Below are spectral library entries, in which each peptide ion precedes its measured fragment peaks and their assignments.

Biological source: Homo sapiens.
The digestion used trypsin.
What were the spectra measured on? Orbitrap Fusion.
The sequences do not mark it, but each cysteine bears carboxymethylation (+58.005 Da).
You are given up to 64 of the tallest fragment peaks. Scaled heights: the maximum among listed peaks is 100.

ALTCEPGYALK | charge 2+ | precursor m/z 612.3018
129.102/5 [y1-H2O]
130.086/4 [y1-NH3]
145.097/19
147.112/11 [y1]
157.133/70 [a2]
171.076/5
173.092/21
173.419/9
185.128/37 [b2]
201.087/4
215.138/6 [int LT]
235.074/18 [int TC-CO]
241.154/3
244.128/4
245.059/3 [int TC-H2O]
260.197/9 [y2]
263.070/18 [int TC]
268.166/5 [b3-H2O]
286.176/13 [b3]
291.064/4 [int CE]
300.119/8
331.234/12 [y3]
345.186/5
361.244/6
374.099/3 [int TCE-H2O]
389.181/8 [int PGYA]
392.113/6 [int TCE]
401.185/5
429.180/3 [b4-H2O]
489.717/6
494.297/4 [y4]
500.212/4
502.265/8 [int PGYAL]
511.237/6 [y9-H2O++]
520.246/7 [y9++]
531.251/10
550.261/3
551.318/5 [y5]
558.222/5 [b5-H2O]
560.753/7
567.779/11 [y10-H2O++]
576.226/3 [b5]
602.288/6
603.296/33 [p-H2O++]
607.382/5
630.358/4
648.371/100 [y6]
736.417/4
759.402/13 [y7-H2O]
760.372/7
777.413/30 [y7]
780.286/3
831.404/3
850.465/10
875.353/3 [b8-H2O]
890.434/3
893.366/4 [b8]
938.426/45 [y8]
946.397/3 [b9-H2O]
979.506/9
1003.512/4
1039.473/85 [y9]
1049.455/5
1050.539/19
Confidence in the match: firm, 99%